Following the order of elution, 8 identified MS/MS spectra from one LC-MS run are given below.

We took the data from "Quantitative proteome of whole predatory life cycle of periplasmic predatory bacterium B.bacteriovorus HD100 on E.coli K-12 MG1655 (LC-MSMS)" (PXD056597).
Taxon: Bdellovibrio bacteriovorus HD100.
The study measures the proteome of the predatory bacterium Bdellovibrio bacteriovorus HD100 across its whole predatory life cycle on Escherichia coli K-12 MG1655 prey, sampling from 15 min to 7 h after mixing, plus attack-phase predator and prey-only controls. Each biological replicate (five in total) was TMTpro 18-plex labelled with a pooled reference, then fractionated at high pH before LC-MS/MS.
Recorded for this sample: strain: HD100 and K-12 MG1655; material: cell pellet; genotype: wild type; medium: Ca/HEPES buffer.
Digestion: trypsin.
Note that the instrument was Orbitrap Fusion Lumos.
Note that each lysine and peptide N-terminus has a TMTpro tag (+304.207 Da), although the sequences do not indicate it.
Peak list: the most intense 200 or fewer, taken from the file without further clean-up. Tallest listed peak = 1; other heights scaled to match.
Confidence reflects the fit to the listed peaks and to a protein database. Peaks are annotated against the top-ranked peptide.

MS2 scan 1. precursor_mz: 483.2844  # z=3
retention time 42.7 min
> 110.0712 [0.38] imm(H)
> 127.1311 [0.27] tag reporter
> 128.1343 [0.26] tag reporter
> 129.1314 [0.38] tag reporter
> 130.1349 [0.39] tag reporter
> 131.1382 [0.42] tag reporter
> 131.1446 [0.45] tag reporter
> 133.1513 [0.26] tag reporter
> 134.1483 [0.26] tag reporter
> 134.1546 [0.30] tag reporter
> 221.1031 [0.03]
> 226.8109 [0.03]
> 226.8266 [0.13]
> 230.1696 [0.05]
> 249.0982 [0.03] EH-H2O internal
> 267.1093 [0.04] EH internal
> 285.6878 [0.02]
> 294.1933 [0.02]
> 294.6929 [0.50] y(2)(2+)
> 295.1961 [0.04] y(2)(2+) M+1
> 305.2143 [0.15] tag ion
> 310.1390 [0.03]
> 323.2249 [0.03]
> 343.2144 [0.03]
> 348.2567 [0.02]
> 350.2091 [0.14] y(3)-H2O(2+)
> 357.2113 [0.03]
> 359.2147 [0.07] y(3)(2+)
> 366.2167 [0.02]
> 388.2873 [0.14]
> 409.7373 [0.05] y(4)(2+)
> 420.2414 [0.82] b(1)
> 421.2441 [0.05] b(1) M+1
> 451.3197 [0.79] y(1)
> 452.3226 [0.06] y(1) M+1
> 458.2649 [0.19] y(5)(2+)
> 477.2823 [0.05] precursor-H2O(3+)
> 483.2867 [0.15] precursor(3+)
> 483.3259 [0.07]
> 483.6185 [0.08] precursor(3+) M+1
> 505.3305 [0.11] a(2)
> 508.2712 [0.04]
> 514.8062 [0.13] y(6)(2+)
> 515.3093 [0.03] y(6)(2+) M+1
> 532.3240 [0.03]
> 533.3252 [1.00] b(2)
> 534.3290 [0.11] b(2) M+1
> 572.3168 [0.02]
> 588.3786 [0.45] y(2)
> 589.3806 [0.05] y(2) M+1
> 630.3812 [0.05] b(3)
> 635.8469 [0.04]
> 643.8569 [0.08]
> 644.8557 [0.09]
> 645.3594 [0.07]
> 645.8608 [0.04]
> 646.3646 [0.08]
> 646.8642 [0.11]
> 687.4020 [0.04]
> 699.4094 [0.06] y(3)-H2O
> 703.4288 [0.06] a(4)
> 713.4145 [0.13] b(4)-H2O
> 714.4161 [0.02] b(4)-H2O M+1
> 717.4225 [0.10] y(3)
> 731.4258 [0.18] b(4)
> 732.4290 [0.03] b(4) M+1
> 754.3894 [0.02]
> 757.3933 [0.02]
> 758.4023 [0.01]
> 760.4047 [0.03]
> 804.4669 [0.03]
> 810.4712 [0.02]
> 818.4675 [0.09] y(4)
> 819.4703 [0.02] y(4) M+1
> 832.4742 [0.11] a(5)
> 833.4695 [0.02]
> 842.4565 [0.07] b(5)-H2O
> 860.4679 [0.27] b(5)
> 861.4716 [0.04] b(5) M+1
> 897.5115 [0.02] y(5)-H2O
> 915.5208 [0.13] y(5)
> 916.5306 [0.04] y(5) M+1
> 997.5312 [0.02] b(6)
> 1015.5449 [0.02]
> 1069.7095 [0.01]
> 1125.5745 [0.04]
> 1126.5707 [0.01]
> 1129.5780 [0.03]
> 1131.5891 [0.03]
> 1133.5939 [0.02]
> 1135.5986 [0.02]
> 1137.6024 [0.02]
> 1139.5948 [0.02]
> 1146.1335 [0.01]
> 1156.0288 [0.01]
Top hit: DLPTEHK - 99%

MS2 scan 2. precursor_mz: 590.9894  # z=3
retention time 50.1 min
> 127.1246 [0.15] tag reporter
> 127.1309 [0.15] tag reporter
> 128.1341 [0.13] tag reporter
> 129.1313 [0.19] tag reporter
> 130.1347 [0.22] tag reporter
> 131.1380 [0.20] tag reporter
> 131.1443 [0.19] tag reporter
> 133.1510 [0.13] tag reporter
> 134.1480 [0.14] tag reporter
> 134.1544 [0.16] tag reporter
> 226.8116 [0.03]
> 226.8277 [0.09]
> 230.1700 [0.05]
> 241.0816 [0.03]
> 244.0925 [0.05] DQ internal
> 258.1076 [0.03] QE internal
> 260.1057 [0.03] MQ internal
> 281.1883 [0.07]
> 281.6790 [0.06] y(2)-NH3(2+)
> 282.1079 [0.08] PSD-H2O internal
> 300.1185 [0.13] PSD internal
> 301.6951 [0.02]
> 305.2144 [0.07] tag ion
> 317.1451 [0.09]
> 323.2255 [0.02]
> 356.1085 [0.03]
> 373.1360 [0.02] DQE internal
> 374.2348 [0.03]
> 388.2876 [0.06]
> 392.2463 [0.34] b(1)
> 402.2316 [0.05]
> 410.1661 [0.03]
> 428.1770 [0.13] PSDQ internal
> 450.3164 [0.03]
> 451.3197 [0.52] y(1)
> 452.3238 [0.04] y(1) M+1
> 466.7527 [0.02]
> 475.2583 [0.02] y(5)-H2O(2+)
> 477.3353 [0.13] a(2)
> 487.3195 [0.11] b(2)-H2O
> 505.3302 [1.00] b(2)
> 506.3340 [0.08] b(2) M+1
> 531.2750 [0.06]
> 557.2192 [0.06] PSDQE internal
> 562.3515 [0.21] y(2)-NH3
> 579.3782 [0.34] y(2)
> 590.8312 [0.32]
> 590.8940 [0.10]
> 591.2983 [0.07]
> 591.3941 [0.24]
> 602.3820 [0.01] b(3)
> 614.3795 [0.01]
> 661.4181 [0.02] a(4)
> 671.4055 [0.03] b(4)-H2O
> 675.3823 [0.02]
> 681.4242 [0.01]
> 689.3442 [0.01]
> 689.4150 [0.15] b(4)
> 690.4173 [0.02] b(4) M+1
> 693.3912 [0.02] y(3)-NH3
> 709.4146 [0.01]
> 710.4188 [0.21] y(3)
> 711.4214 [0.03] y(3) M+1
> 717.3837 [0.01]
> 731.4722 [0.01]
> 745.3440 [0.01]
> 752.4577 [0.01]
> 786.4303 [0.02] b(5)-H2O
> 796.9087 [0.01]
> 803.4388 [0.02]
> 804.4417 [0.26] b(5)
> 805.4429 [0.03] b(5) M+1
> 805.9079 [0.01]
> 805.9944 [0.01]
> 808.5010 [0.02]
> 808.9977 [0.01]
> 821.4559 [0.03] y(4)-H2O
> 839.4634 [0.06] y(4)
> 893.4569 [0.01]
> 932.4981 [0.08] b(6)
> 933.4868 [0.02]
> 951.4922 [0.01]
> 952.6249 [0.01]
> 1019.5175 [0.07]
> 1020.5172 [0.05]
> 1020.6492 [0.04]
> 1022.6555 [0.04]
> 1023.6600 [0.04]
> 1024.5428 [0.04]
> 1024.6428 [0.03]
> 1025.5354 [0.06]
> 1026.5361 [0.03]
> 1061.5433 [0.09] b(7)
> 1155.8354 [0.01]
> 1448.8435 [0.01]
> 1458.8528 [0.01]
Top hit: SIPSDQEMQK - 99%

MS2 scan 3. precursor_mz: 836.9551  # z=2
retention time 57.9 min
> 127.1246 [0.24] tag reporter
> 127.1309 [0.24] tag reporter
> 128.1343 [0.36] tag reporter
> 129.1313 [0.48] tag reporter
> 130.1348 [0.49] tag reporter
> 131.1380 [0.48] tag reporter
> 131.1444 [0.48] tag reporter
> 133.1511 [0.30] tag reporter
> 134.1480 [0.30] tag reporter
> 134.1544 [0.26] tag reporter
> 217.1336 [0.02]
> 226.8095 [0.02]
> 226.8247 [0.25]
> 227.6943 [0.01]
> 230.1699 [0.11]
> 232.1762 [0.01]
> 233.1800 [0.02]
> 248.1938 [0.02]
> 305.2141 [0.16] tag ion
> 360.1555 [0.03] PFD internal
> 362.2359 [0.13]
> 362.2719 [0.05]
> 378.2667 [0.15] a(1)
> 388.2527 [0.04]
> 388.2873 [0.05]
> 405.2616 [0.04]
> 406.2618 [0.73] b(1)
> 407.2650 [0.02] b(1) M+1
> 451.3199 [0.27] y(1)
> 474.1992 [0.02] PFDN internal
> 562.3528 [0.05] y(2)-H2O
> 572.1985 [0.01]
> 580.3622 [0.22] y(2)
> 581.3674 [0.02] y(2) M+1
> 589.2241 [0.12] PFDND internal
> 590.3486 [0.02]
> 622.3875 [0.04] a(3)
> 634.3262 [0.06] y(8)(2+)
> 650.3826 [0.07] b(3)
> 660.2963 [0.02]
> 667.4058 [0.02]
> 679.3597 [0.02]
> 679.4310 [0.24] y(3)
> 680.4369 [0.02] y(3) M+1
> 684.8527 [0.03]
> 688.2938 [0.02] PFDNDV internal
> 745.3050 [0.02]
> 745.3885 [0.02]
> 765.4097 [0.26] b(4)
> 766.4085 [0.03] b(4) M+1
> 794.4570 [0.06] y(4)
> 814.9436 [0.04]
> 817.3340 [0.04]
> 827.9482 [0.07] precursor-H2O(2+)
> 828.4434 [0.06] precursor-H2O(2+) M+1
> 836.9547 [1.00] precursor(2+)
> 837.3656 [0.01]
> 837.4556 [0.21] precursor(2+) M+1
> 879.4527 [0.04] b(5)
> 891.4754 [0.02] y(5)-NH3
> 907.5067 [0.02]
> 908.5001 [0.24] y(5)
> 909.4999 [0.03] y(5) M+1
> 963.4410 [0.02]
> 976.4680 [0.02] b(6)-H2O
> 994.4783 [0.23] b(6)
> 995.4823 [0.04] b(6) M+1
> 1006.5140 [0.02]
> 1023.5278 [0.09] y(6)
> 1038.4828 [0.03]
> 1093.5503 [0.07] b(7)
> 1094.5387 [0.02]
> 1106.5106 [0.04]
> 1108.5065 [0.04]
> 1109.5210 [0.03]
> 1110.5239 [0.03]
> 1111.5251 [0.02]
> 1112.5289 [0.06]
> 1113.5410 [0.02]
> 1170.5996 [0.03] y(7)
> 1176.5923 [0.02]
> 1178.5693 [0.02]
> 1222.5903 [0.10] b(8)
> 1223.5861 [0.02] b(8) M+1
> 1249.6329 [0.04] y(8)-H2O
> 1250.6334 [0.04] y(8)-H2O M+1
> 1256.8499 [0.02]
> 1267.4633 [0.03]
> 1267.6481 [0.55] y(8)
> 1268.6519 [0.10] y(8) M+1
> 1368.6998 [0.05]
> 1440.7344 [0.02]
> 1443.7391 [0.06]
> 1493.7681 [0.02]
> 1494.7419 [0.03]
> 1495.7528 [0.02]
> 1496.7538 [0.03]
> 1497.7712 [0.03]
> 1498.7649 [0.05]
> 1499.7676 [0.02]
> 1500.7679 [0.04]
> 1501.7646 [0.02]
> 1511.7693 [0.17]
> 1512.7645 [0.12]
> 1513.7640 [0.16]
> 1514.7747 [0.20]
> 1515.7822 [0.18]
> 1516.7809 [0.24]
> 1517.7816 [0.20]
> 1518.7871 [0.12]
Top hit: TPFDNDVEK - 99%

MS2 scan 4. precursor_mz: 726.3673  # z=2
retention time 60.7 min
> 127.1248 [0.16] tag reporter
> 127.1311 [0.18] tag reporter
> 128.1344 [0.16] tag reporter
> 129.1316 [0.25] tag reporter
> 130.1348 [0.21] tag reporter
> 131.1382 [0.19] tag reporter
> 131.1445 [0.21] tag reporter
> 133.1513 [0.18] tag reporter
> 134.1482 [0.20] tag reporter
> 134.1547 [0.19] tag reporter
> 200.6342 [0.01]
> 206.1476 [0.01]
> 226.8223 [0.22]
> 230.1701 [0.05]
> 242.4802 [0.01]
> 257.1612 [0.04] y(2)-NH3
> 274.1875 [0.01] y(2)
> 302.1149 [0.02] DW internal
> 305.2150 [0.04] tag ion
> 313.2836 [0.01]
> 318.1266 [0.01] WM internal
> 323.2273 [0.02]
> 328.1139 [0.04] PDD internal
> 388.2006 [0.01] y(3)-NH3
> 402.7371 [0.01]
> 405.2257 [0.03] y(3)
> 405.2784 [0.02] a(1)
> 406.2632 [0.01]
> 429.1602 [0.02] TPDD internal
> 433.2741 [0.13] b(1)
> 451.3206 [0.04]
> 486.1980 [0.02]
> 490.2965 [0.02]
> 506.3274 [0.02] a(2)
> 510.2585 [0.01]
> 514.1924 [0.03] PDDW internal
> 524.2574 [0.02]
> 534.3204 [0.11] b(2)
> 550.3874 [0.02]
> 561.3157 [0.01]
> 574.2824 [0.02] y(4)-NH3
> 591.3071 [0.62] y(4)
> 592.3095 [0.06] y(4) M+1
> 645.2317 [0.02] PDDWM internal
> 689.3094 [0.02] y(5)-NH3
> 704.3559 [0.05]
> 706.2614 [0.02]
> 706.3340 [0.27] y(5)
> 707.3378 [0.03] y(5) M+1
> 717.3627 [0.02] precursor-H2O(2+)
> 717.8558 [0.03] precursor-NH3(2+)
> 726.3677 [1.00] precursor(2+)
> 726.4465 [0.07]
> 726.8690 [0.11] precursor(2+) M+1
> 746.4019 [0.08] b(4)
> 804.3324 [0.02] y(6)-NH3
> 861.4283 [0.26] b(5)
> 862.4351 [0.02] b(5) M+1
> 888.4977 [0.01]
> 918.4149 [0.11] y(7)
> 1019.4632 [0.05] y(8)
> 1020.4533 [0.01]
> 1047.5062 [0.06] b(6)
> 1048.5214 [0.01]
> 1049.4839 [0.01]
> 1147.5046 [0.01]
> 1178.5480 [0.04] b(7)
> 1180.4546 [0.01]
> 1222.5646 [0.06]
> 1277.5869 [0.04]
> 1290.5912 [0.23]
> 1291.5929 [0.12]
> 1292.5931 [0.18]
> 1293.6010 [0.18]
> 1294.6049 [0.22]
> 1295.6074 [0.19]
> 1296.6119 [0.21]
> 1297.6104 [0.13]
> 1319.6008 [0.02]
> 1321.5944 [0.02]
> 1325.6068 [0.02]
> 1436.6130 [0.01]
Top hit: QTPDDWMVR - 99%

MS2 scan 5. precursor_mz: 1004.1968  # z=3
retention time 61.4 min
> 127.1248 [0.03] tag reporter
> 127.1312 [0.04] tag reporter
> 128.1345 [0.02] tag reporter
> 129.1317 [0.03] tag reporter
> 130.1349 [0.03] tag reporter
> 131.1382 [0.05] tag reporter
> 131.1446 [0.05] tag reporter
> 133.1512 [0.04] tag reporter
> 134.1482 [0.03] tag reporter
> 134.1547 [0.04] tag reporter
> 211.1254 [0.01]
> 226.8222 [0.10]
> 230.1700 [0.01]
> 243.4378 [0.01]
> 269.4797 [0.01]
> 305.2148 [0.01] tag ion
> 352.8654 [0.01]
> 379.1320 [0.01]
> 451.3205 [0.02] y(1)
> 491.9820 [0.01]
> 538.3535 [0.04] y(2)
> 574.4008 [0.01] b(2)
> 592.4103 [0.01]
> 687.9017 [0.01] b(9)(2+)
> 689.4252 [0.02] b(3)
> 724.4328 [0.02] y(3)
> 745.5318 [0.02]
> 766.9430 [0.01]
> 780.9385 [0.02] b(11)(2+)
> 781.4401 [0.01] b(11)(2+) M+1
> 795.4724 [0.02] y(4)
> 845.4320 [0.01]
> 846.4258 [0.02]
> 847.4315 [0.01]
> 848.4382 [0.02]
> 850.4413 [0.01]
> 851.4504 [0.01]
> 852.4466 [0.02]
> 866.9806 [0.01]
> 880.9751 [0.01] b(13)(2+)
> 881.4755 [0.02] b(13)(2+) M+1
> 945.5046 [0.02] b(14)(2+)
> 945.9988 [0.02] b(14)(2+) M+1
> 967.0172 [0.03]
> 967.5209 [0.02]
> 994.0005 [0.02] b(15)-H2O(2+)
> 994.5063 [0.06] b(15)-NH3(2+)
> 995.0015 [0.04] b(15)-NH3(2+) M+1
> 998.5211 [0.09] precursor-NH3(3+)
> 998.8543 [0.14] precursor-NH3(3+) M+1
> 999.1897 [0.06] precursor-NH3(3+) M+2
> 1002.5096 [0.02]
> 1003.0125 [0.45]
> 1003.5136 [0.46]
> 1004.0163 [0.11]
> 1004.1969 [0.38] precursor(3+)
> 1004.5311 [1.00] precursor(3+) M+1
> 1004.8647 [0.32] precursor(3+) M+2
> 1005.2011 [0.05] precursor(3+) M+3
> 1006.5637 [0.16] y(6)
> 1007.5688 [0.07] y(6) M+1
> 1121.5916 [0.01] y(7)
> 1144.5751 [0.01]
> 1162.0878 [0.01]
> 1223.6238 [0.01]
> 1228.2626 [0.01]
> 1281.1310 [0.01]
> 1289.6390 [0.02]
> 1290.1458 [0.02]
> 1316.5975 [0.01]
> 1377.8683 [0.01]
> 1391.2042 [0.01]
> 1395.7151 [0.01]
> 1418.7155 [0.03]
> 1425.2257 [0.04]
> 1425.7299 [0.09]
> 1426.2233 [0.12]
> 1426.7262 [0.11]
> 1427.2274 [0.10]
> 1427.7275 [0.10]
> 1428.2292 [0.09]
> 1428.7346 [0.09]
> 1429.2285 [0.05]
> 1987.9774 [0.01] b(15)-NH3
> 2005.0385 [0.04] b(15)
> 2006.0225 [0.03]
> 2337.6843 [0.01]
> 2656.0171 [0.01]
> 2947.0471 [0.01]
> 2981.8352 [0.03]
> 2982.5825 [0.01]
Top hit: IRDVVETTRGEAEEDPNAWSK - 99%

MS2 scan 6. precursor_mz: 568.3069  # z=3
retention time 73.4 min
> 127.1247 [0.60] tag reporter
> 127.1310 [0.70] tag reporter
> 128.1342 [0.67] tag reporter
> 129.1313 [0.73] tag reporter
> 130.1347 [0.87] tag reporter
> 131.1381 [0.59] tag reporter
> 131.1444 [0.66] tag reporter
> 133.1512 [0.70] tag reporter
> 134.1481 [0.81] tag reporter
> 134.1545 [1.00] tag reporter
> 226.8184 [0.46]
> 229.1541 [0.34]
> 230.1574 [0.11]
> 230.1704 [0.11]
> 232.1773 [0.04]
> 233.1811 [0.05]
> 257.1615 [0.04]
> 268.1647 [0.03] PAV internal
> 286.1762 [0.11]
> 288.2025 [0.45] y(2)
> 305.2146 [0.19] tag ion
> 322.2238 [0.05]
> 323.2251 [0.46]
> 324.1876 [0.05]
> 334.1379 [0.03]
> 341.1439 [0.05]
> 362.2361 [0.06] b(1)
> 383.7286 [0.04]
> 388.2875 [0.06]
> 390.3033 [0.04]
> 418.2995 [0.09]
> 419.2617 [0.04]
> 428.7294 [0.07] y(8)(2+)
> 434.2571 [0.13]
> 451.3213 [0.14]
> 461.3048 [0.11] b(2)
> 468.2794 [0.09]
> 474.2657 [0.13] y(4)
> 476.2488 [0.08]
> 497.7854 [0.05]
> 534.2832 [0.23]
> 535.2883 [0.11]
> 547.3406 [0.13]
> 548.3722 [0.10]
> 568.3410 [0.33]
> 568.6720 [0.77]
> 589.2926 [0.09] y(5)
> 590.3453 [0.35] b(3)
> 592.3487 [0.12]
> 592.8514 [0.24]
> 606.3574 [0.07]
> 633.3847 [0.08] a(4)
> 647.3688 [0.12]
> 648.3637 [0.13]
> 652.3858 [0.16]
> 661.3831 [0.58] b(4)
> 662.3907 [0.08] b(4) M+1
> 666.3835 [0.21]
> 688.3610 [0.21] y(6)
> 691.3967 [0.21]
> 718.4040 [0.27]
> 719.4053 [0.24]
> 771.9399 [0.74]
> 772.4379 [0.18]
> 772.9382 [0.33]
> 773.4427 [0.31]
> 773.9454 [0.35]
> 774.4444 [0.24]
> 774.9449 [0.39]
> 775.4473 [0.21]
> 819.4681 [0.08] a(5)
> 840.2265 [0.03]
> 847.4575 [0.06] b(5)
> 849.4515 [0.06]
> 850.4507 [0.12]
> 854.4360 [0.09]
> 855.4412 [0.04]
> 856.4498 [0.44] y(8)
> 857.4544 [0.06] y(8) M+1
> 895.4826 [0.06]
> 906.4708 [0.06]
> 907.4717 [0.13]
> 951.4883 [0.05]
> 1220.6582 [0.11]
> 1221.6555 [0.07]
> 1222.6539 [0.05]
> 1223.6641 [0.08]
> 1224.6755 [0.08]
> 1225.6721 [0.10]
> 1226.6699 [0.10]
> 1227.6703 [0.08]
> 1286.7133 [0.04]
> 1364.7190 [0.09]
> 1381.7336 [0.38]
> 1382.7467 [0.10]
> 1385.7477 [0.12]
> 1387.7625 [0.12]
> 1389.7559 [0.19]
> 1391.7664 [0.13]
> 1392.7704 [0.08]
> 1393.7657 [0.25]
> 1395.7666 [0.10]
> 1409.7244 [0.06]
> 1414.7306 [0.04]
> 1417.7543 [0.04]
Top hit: GVEAWPAVDADLR - 99%

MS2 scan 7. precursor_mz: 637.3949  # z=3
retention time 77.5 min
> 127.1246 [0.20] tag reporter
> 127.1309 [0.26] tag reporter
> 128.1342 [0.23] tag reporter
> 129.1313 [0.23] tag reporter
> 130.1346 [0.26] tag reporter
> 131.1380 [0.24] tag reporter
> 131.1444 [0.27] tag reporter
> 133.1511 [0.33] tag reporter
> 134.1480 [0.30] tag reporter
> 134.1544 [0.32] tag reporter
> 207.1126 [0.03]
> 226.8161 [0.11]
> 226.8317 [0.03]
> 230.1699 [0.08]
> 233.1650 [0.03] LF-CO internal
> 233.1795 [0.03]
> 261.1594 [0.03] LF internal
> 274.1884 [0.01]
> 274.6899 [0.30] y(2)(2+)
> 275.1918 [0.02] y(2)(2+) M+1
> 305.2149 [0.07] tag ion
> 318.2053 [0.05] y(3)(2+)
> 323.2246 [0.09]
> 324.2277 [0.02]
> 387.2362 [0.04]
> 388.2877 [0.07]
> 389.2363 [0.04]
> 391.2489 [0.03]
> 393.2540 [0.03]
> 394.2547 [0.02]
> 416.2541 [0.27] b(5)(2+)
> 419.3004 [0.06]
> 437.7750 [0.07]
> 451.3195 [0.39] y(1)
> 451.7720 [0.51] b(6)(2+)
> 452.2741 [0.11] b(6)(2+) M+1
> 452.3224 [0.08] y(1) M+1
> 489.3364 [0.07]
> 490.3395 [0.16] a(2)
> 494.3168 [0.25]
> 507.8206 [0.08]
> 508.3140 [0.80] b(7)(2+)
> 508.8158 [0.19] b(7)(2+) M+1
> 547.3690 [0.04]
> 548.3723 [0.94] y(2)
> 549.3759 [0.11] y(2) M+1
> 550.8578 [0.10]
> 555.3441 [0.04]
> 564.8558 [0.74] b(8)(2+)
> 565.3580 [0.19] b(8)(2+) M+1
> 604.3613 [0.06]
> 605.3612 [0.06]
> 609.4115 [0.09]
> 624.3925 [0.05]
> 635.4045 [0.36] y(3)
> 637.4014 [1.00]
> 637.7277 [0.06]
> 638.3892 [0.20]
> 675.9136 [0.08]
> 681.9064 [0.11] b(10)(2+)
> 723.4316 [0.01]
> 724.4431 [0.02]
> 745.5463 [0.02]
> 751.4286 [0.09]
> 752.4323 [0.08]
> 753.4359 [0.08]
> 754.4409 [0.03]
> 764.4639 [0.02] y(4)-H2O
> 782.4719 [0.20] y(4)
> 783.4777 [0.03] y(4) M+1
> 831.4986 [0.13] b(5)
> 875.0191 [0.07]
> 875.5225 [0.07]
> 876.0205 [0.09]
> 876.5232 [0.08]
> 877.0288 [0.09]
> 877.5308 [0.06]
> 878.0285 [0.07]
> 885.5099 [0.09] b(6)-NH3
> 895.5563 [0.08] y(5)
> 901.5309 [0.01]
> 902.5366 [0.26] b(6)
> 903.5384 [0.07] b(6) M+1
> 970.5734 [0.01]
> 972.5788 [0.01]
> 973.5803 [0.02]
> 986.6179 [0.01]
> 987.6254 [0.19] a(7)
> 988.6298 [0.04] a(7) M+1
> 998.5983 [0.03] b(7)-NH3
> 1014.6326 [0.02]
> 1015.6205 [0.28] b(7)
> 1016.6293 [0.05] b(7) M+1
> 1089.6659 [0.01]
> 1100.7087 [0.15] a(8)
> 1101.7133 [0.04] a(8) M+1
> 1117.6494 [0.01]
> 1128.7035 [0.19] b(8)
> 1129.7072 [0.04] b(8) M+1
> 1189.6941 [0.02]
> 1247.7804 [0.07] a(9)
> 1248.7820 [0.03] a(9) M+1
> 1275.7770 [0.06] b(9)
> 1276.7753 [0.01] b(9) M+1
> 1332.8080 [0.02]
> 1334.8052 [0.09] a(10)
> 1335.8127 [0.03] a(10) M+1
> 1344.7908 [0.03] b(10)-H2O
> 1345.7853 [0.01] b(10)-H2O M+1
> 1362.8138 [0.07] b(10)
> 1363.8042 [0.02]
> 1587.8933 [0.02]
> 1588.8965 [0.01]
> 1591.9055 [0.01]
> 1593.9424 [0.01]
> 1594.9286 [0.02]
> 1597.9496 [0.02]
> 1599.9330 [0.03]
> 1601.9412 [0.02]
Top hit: RGLAEAILFSPK - 99%

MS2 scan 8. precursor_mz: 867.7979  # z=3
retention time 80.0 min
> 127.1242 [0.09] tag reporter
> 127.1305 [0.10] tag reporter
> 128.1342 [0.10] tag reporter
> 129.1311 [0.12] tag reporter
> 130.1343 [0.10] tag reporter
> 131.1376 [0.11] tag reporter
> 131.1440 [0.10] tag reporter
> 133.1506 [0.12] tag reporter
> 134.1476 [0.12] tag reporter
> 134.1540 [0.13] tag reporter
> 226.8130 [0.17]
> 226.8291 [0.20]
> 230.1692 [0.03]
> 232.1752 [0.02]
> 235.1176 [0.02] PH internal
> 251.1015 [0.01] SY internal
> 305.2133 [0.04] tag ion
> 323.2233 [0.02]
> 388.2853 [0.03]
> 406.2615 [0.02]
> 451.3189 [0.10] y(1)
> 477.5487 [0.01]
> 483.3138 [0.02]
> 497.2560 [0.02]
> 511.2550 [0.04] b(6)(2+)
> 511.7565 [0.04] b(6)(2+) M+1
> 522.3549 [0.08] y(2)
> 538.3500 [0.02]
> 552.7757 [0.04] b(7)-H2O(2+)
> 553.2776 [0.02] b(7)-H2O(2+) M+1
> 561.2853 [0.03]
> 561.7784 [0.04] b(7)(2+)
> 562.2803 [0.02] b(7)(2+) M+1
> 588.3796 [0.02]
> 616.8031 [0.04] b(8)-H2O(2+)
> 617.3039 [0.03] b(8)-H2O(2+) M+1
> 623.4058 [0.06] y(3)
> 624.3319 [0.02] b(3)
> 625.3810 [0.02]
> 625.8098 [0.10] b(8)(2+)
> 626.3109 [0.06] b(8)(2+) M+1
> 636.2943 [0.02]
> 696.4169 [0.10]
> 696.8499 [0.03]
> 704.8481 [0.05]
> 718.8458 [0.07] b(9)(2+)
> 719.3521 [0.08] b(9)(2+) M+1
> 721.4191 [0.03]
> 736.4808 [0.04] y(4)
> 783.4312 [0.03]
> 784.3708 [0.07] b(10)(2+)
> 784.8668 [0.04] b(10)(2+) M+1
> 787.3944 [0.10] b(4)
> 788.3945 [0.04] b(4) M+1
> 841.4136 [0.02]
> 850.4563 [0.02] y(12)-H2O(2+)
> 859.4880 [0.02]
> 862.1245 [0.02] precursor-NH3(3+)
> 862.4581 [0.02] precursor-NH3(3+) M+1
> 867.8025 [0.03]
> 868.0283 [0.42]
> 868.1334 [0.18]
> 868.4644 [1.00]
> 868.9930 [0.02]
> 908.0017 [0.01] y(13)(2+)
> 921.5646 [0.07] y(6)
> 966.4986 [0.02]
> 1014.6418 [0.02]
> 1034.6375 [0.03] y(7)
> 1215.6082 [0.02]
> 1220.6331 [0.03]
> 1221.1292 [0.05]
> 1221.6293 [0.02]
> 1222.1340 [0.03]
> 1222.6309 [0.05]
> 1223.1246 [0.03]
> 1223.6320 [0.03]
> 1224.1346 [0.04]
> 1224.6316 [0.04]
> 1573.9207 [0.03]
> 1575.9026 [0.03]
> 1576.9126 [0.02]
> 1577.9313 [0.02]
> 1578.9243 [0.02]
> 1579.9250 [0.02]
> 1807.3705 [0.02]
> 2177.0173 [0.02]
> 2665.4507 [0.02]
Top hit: MTSYPHTQWMLGQLTAK - 99%